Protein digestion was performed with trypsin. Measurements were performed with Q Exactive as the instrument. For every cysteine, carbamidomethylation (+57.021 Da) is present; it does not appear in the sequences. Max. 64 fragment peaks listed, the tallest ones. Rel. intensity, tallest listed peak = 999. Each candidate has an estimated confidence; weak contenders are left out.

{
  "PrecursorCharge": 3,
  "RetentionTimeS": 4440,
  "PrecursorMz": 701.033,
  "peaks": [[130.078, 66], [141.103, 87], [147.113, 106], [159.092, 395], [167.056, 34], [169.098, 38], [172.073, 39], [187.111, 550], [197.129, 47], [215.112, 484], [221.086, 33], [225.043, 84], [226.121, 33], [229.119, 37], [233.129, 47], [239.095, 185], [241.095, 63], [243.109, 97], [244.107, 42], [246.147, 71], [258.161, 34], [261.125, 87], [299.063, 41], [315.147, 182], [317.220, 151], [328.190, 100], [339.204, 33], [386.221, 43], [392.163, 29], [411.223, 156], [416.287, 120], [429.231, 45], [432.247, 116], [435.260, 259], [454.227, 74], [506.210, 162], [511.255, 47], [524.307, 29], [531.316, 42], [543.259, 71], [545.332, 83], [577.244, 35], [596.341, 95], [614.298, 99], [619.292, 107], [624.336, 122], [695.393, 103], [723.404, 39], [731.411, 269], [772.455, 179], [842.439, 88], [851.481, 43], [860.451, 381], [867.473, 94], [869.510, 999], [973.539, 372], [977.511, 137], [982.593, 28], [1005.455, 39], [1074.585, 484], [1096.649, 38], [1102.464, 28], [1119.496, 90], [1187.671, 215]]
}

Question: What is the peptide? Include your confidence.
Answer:
1. AGWVEAPYMNLPAGLDGIVK - 0.99

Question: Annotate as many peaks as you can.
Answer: 147.113 (y1) | 159.092 (immonium W) | 226.121 (int(PAG)) | 315.147 (b3) | 339.204 (int(LPAG)) | 392.163 (int(PYM)) | 416.287 (y4) | 435.260 (y9^2+) | 506.210 (int(PYMN)) | 511.255 (int(PAGLDG)) | 531.316 (y5) | 543.259 (b5) | 614.298 (b6) | 619.292 (int(PYMNL)) | 772.455 (y8) | 869.510 (y9) | 982.593 (y10) | 1005.455 (b9) | 1096.649 (y11) | 1102.464 (b10-NH3) | 1119.496 (b10)

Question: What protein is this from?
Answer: DgoK, 2-dehydro-3-deoxygalactonokinase (dgoK, Q579F6), residues 77 to 96.

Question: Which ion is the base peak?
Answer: Ion: y9. m/z: 869.510. Corresponds to the last 9 residues (PAGLDGIVK), charge 1+.